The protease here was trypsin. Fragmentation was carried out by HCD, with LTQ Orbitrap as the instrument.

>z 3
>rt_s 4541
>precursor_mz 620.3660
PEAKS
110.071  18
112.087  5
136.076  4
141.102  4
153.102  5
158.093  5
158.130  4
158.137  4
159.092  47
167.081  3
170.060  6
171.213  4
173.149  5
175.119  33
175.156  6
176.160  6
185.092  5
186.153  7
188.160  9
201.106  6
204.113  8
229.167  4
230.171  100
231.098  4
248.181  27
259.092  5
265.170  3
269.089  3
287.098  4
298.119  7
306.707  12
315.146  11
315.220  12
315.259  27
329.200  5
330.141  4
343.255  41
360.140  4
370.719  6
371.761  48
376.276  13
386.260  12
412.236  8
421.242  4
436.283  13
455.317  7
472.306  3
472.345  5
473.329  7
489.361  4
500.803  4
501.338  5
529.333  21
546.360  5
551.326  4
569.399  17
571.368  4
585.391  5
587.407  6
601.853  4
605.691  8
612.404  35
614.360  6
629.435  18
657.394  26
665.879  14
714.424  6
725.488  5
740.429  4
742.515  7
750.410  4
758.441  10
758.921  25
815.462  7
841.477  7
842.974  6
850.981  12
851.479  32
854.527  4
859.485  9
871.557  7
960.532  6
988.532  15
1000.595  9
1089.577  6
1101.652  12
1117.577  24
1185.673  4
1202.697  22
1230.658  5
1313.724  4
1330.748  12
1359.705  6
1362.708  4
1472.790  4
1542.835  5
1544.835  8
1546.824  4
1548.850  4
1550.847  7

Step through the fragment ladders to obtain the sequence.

Precursor m/z 620.3660, charge 3+, neutral mass 1858.076 Da.

y ladder (C-terminus first), start = water + proton (19.018):
y1 175.119: +156.101 = R
y3 629.435: +454.316 = a mass that would fit K(+229.16) + P
y4 742.515: +113.080 = L/I
y5 871.557: +129.042 = E
y6 1000.595: +129.038 = E
y7 1101.652: +101.057 = T
y8 1202.697: +101.045 = T
y9 1330.748: +128.051 = Q
From the last y ion to the whole peptide (MH+): 528.34 = a mass that would fit L/I + W, after taking off the terminal +229.16

Here is the b series, read from the N-terminus and starting from a proton (1.007):
b1 343.255: +342.248 = L/I with the terminal +229.16
b2 529.333: +186.078 = W
b3 657.394: +128.061 = Q
b4 758.441: +101.047 = T
b5 859.485: +101.044 = T
b6 988.532: +129.047 = E
b7 1117.577: +129.045 = E
b8 1230.658: +113.081 = L/I
From the end of the b ladder to the whole peptide (MH+, less water): 610.41 = an unresolved gap

These steps get as far as [TMT6plex]-LWQTTEEL(454.316 Da)R, leaving the gaps open. L stands for leucine or isoleucine, which have the same mass.

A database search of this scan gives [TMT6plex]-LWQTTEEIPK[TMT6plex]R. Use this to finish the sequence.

- PK[TMT6plex]: calculated 454.311, observed 454.316
Calculated mass 1858.072 Da; observed 1858.076 Da.

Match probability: 0.99
Peak identities:
immonium R-NH3: 112.087
y1-NH3: 158.093
immonium W: 159.092
y1: 175.119
intact tag: 230.171
int TE: 231.098
int EE: 259.092
y3-NH3 2+: 306.707
int WQ: 315.146
y3 2+: 315.220
a1: 315.259
b1: 343.255
int TEE: 360.140
y4 2+: 371.761
y5 2+: 436.283
int PK[TMT6plex]: 455.317
y6 2+: 500.803
a2: 501.338
b2: 529.333
y7 2+: 551.326
y8 2+: 601.853
y3-NH3: 612.404
prec-H2O 3+: 614.360
y3: 629.435
b3: 657.394
y9 2+: 665.879
y4-NH3: 725.488
b4-H2O: 740.429
y4: 742.515
y10-NH3 2+: 750.410
b4: 758.441
y10 2+: 758.921
b5-H2O: 841.477
y5-NH3: 854.527
b5: 859.485
y5: 871.557
a6: 960.532
b6: 988.532
y6: 1000.595
a7: 1089.577
y7: 1101.652
b7: 1117.577
y8-NH3: 1185.673
y8: 1202.697
b8: 1230.658
y9-NH3: 1313.724
y9: 1330.748